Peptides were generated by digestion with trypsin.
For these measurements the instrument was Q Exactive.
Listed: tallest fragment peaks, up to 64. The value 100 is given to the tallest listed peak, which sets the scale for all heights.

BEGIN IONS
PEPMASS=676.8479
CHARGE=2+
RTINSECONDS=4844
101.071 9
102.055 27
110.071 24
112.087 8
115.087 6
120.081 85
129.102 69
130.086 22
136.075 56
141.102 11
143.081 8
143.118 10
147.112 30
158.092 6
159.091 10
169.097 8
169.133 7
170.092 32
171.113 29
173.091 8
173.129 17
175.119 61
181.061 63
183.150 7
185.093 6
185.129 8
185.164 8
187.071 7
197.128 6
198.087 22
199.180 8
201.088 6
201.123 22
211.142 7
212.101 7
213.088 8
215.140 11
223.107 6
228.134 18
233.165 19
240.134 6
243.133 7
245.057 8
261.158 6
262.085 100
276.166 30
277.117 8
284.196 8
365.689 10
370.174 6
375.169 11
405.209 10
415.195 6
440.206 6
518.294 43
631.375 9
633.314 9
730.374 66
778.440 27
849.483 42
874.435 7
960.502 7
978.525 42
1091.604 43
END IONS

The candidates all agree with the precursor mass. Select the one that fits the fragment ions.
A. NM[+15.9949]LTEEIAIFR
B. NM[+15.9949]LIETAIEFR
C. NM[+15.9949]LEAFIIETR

C
b and y ions that find a matching peak: 5 for A, 5 for B and 11 for C.

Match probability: 99%
Ions assigned: 262.09 b2, 120.08 imm. F, 175.12 y1, 1091.60 y9, 518.29 y4, 849.48 y7, 978.53 y8, 276.17 y2, 778.44 y6, 102.06 imm. E, 198.09 b2-CH4SO, 233.17 internal FI-CO, 215.14 internal LE-CO, 375.17 b3, 405.21 y3, 631.38 y5, 173.09 internal EA-CO, 245.06 b2-NH3, 112.09 imm. R-NH3, 243.13 internal LE, 201.09 internal EA, 261.16 internal FI, 158.09 y1-NH3